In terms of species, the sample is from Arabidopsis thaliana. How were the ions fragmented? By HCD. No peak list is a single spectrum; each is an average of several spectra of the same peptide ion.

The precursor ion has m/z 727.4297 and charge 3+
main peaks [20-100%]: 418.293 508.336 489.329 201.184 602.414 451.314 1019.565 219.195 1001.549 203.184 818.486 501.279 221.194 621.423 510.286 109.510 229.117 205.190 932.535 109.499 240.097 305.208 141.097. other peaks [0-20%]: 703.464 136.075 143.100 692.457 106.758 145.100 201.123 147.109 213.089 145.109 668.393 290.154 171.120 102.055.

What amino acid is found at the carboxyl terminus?
Lysine (K).

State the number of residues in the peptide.
It has 15 residues.

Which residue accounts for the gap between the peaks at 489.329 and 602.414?
A difference of 113.085 is observed; it matches leucine or isoleucine (L/I), residue mass 113.084.

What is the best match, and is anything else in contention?
(itraq8)-IALTDNSIVEQALGK(itraq8)
Certainty: 99%
Other contenders: nothing close

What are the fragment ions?
451.314 (y1 +K(itraq8)), 508.336 (y2 +G), 621.423 (y3 +L), 692.457 (y4 +A), 418.293 (b1 +(itraq8)-I), 489.329 (b2 +A), 602.414 (b3 +L), 703.464 (b4 +T), 818.486 (b5 +D), 932.535 (b6 +N), 1019.565 (b7 +S), 1001.549 (b7-H2O), 201.123 (SI internal), 229.117 (VE internal), 102.055 (immonium E), 305.208 (cleaved tag)

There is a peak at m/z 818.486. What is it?
m/z 818.486: b5, the first 5 residues (IALTD), charge 1+.